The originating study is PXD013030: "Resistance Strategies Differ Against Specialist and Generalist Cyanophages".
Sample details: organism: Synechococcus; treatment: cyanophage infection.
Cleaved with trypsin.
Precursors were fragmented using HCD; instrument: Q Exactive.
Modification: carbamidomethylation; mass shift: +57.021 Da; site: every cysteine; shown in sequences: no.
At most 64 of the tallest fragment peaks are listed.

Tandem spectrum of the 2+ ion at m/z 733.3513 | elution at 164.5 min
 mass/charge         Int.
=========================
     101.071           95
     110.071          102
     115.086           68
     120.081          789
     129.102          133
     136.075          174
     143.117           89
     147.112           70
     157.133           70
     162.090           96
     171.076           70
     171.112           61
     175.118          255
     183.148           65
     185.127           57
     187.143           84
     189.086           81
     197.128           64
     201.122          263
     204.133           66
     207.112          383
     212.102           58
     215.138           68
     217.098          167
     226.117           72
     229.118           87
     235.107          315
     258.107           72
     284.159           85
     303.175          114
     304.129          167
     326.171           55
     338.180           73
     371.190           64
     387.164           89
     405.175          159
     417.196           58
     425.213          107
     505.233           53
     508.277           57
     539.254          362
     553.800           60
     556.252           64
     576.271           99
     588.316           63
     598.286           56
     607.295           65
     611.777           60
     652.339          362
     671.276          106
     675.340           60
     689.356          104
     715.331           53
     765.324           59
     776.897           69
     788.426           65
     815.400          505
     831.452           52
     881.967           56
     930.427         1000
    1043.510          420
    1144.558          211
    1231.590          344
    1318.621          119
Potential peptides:
* FSSTLDYINSYR (confident, 99%)
PTMs: none
Calculated monoisotopic mass: 1464.6885 Da
Error: -0.3 ppm
Intensity explained: 71%
Precursor neutral mass: 1464.688 Da
Residues the ladder does not order: none
Ions assigned:
  120.081 imm. F
  136.075 imm. Y
  171.076 int. ST-H2O
  175.118 y1
  187.143 int. TL-CO
  189.086 int. ST
  197.128 int. TL-H2O
  201.122 int. LD-CO
  207.112 a2
  215.138 int. TL
  217.098 b2-H2O
  229.118 int. LD
  235.107 b2
  304.129 b3-H2O
  338.180 y2
  405.175 b4-H2O
  417.196 int. STLD
  425.213 y3
  539.254 y4
  607.295 y10-H2O++
  652.339 y5
  815.400 y6
  930.427 y7
  1043.510 y8
  1144.558 y9
  1231.590 y10
  1318.621 y11